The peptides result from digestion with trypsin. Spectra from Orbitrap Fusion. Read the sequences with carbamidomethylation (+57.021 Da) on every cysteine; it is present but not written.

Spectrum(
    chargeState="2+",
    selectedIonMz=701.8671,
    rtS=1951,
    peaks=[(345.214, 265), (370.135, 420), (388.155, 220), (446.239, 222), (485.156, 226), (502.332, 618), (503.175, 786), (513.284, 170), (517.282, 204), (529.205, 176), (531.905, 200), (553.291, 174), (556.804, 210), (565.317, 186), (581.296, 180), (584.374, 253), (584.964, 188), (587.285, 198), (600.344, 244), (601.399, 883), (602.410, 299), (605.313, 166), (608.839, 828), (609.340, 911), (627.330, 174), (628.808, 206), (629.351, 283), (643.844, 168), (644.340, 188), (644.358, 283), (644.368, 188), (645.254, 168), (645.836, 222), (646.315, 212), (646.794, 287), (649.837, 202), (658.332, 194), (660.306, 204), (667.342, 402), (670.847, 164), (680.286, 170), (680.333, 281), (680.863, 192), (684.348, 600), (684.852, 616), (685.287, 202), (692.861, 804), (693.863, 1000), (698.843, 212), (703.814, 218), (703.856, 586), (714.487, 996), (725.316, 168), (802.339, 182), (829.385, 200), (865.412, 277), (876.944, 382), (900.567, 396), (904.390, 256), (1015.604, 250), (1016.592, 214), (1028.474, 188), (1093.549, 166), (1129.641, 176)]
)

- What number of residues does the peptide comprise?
  The peptide has 12 residues.

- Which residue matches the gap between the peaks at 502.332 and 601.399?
  A difference of 99.067 is observed; it matches valine (V), residue mass 99.068.

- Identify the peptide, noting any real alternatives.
  1) DASNDWLVNLKK (0.99)

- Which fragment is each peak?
  370.135 [b4-H2O+], 485.156 [b5-H2O+], 502.332 [y4+], 503.175 [b5+], 513.284 [int. WLVN], 556.804 [y9-NH3++], 565.317 [y9++], 584.374 [y5-NH3+], 601.399 [y5+], 608.839 [y10++], 609.340 [y10++ M+1], 628.808 [b11++], 644.358 [y11++], 692.861 [prec-H2O++], 714.487 [y6+], 802.339 [b7+], 900.567 [y7+], 1015.604 [y8+], 1129.641 [y9+]

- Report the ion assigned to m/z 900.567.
  The ion y7+ accounts for m/z 900.567: the last 7 residues (WLVNLKK), charge 1+.

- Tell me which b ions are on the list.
  b5, b7 and b11.